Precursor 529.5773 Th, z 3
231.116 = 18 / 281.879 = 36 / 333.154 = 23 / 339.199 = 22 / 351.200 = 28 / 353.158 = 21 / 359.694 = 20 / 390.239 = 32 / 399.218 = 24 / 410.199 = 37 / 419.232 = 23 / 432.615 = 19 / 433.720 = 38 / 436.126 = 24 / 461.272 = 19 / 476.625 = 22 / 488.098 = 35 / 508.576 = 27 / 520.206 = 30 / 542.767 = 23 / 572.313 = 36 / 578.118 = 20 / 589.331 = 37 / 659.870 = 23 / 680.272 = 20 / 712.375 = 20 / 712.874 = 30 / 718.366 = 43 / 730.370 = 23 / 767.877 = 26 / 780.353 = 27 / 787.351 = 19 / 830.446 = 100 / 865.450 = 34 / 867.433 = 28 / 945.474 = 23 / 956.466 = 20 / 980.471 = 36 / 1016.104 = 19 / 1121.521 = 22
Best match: MVTM(+15.99)QDFEQAKDK
Confidence: fairly confident
Also possible: M(+15.99)VTMQDFEQAKDK, doubtful
Molecular formula: C66H107N17O24S2
Theoretical neutral mass: 1585.7116 Da
Mass error: -1.0 ppm
Explained intensity: 27%
Bond coverage: 7 of 12
Species: Caulobacter vibrioides
Order taken from the database: M1-V2, T3-Q5, K11-K13
Assignments for the leading candidate: 390.239 = y3, 461.272 = y4, 589.331 = y5, 718.366 = y6, 359.694 = y6 2+, 865.450 = y7, 980.471 = y8, 231.116 = b2, 572.313 = y5-NH3, 520.206 = int QDFE

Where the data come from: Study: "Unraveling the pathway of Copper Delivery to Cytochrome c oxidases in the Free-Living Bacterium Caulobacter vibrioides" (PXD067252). Organism(s): Caulobacter vibrioides NA1000. Experimental condition: strain: NA1000; material: whole cells. The peptides result from digestion with trypsin. Tandem mass spectra were obtained on timsTOF Pro.